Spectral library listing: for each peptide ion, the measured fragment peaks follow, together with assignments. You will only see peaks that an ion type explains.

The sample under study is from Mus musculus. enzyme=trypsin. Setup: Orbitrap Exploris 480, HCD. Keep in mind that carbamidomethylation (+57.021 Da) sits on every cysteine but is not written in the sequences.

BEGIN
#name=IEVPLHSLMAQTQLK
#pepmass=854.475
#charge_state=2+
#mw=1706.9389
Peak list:
110.071 [705] [immonium H] 129.102 [448] [y1-H2O+]
130.086 [188] [y1-NH3+] 147.113 [365] [y1+]
183.149 [200] [internal-PL-CO] 197.128 [101] [internal-VP]
201.123 [80] [internal-SL] 211.144 [109] [internal-PL]
215.139 [321] [a2+] 225.098 [90] [internal-HS]
229.118 [111] [internal-EV] 230.114 [79] [internal-QT]
243.134 [999] [b2+] 260.197 [292] [y2+]
342.201 [125] [b3+] 348.204 [176] [internal-PLH]
371.232 [75] [y3-NH3+] 435.237 [76] [internal-PLHS]
439.256 [110] [b4+] 569.806 [176] [y10-H2O++]
578.810 [524] [y10++] 635.354 [99] [y11++]
674.876 [124] [y12-H2O++] 679.361 [113] [internal-PLHSLM]
683.879 [503] [y12++] 688.400 [198] [y6+]
733.413 [167] [y13++] 819.439 [275] [y7+]
932.523 [240] [y8+] 1019.555 [655] [y9+]
1091.594 [96] [b10+] 1138.594 [76] [y10-H2O+]
1156.612 [381] [y10+] 1269.701 [139] [y11+]
1366.751 [415] [y12+]
END
Estimated probability: 0.99